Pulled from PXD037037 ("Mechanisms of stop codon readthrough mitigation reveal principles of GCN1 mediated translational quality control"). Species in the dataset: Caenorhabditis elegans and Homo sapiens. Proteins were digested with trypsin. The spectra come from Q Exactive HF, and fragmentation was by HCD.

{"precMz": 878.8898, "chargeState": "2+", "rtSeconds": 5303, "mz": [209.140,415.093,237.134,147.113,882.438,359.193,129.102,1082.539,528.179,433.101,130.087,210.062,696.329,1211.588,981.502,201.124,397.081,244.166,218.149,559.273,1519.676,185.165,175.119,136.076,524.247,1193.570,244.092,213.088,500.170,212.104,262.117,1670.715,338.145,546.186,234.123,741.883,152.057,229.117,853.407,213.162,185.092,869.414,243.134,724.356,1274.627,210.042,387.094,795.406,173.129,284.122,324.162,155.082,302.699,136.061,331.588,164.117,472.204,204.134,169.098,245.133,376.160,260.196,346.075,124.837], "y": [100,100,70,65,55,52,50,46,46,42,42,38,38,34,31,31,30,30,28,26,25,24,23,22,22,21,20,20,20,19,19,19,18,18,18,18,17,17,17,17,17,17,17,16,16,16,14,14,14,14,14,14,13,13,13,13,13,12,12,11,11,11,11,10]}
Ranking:
  C[Pyro-carbamidomethyl]DSSLETVSVHAEPDK, 70%
Precursor neutral mass: 1755.765 Da
Matched peaks: 147.113 is y1 | 359.193 is y3 | 559.273 is y5 | 696.329 is y6 | 795.406 is y7 | 882.438 is y8 | 981.502 is y9 | 1082.539 is y10 | 1211.588 is y11 | 346.075 is b3 | 433.101 is b4 | 546.186 is b5 | 129.102 is y1-H2O | 130.087 is y1-NH3 | 1193.570 is y11-H2O | 415.093 is b4-H2O | 528.179 is b5-H2O | 338.145 is int HAE